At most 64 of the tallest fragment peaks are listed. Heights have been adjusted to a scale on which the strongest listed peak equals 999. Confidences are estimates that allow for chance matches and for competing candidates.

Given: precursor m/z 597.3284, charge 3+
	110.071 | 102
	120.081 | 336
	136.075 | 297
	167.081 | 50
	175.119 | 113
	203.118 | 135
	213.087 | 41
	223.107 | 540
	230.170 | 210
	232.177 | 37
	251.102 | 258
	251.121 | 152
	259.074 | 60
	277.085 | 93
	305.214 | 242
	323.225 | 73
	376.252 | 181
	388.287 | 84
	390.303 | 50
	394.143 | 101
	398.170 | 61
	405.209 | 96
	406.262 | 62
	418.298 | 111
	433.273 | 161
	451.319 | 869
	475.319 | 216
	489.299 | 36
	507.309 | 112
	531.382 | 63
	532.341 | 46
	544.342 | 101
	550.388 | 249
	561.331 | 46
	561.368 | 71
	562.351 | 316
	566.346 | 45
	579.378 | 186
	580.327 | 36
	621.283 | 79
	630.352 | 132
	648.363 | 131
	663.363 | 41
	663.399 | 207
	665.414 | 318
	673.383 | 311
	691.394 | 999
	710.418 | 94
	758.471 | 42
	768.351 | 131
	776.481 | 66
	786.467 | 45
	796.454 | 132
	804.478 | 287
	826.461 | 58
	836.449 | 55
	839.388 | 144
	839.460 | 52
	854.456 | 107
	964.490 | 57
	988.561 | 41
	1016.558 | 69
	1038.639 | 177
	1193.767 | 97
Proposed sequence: (+304.21)-AVSEIM(+15.99)EMQK(+304.21) - almost certain, 99%
Calculated monoisotopic mass: 1788.9611 Da
Explained intensity: 44%
From protein: Inhibitor of nuclear factor kappa-B kinase-interacting protein (Ikbip, Q9DBZ1)
Residues the ladder does not order: none
Peak annotations:
	110.071 | 102 none
	120.081 | 336 none
	136.075 | 297 none
	167.081 | 50 none
	175.119 | 113 none
	203.118 | 135 none
	213.087 | 41 none
	223.107 | 540 none
	230.170 | 210 none
	232.177 | 37 none
	251.102 | 258 none
	251.121 | 152 none
	259.074 | 60 none
	277.085 | 93 none
	305.214 | 242 tag ion
	323.225 | 73 none
	376.252 | 181 b(1)
	388.287 | 84 none
	390.303 | 50 none
	394.143 | 101 none
	398.170 | 61 none
	405.209 | 96 none
	406.262 | 62 none
	418.298 | 111 none
	433.273 | 161 none
	451.319 | 869 y(1)
	475.319 | 216 b(2)
	489.299 | 36 none
	507.309 | 112 none
	531.382 | 63 none
	532.341 | 46 none
	544.342 | 101 b(3)-H2O
	550.388 | 249 none
	561.331 | 46 none
	561.368 | 71 y(2)-H2O
	562.351 | 316 b(3)
	566.346 | 45 none
	579.378 | 186 y(2)
	580.327 | 36 none
	621.283 | 79 none
	630.352 | 132 none
	648.363 | 131 none
	663.363 | 41 none
	663.399 | 207 a(4)
	665.414 | 318 none
	673.383 | 311 b(4)-H2O
	691.394 | 999 b(4)
	710.418 | 94 y(3)
	758.471 | 42 none
	768.351 | 131 none
	776.481 | 66 a(5)
	786.467 | 45 b(5)-H2O
	796.454 | 132 none
	804.478 | 287 b(5)
	826.461 | 58 none
	836.449 | 55 none
	839.388 | 144 none
	839.460 | 52 y(4)
	854.456 | 107 none
	964.490 | 57 none
	988.561 | 41 none
	1016.558 | 69 b(7)-CH4SO
	1038.639 | 177 none
	1193.767 | 97 none

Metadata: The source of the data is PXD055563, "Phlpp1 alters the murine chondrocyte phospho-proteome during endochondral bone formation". The sample is from Mus musculus. Enzyme: trypsin. Mass spectrometer used: Orbitrap Fusion Lumos.